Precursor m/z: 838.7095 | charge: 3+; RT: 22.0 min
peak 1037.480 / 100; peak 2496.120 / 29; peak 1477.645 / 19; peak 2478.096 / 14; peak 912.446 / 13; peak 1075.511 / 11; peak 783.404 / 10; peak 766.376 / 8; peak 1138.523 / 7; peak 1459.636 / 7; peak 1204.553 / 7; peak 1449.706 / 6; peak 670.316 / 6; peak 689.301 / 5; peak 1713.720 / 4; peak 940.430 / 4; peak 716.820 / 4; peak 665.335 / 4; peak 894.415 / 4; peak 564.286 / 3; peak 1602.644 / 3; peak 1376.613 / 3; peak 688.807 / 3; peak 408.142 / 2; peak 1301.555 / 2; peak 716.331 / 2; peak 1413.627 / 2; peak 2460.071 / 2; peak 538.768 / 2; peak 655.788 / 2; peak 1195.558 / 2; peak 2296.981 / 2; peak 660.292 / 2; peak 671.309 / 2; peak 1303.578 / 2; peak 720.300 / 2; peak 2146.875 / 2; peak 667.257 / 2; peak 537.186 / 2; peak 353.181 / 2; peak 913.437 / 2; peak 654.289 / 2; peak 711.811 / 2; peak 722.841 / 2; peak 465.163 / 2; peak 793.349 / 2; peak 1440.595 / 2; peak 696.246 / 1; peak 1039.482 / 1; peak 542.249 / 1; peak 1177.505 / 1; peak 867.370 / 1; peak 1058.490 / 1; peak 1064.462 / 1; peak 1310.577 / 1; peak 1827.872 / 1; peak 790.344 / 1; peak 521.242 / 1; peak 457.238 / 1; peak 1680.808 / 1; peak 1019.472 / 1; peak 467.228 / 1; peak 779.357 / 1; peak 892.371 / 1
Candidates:
1. QLQDGQIEYEDGTPC(pam)TTSQMAK | moderate, 70%
Observed mass: 2513.107 Da
Annotation: {"b3-NH3": 353.181, "internal YED": 408.142, "internal YEDG": 465.163, "b4-H2O": 467.228, "internal EYED": 537.186, "b5": 542.249, "y5": 564.286, "y12++": 655.788, "y6": 665.335, "b6": 670.316, "y13-NH3++": 711.811, "y13++": 720.300, "y7": 766.376, "b7": 783.404, "b8-H2O": 894.415, "b8": 912.446, "y8": 940.430, "y9-H2O": 1019.472, "y9": 1037.480, "b9-NH3": 1058.490, "y19-NH3++": 1064.462, "b9": 1075.511, "y10": 1138.523, "y11": 1195.558, "b10": 1204.553, "b11-H2O": 1301.555, "y12": 1310.577, "b12": 1376.613, "b13-H2O": 1459.636, "b13": 1477.645, "y15-H2O": 1713.720, "b20": 2296.981}

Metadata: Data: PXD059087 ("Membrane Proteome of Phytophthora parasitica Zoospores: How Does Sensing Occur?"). The sample originates from Phytophthora nicotianae. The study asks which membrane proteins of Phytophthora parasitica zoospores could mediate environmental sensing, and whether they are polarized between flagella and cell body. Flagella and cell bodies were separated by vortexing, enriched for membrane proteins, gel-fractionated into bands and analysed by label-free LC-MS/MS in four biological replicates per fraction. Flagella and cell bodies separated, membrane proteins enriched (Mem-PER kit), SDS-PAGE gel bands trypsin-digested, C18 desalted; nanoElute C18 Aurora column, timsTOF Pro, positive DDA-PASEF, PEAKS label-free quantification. Sample details: material: zoospore flagella membrane fraction; time: zoospore stage; medium: V8 liquid medium, then 2% water agar for 7 days, zoospores released in water; extract: membrane-enriched (Mem-PER), SDS-PAGE gel band in-gel tryptic digest. Protease: trypsin. Measured on timsTOF Pro.